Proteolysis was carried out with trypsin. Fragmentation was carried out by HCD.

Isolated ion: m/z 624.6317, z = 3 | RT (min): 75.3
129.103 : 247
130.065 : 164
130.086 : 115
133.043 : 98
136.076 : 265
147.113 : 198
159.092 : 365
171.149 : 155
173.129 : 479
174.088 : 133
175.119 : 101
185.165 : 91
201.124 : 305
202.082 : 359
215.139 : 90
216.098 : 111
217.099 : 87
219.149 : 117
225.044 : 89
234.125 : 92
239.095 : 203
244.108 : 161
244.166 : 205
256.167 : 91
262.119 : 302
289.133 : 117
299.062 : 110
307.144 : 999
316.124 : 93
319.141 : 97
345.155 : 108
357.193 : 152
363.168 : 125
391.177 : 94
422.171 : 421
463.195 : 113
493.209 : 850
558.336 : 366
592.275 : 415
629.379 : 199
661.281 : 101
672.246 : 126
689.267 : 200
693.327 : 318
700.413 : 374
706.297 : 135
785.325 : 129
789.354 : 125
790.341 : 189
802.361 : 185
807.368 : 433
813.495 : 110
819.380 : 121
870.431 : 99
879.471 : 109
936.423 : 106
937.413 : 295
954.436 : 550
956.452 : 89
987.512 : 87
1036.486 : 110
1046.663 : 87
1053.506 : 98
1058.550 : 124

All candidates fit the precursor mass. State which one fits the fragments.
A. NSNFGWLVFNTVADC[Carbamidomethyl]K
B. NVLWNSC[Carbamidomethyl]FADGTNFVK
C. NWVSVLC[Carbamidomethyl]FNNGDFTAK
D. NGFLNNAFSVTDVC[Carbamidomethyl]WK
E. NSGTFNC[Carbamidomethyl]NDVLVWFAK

Select A (NSNFGWLVFNTVADC[Carbamidomethyl]K). Matching b and y ions: 14 for A, 1 for B, 2 for C, 2 for D and 2 for E.

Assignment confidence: confident
Fragment matches:
| m/z | ion |
|---|---|
| 129.103 | y(1)-H2O |
| 130.086 | y(1)-NH3 |
| 133.043 | Imm-C(cam) |
| 147.113 | y(1) |
| 159.092 | Imm-W |
| 173.129 | int(TV-CO) |
| 174.088 | a(2) |
| 201.124 | int(TV) |
| 202.082 | b(2) |
| 216.098 | int(NT) |
| 234.125 | int(NF-CO) |
| 244.108 | int(GW) |
| 262.119 | int(NF) |
| 289.133 | y(2)-H2O |
| 307.144 | y(2) |
| 316.124 | b(3) |
| 319.141 | int(NFG) |
| 345.155 | int(FNT-H2O) |
| 357.193 | int(GWL) |
| 363.168 | int(FNT) |
| 391.177 | int(FGW) |
| 422.171 | y(3) |
| 463.195 | b(4) |
| 493.209 | y(4) |
| 592.275 | y(5) |
| 689.267 | b(6)-NH3 |
| 693.327 | y(6) |
| 706.297 | b(6) |
| 789.354 | y(7)-H2O |
| 790.341 | y(7)-NH3 |
| 802.361 | b(7)-NH3 |
| 807.368 | y(7) |
| 819.380 | b(7) |
| 936.423 | y(8)-H2O |
| 937.413 | y(8)-NH3 |
| 954.436 | y(8) |
| 1036.486 | y(9)-NH3 |
| 1053.506 | y(9) |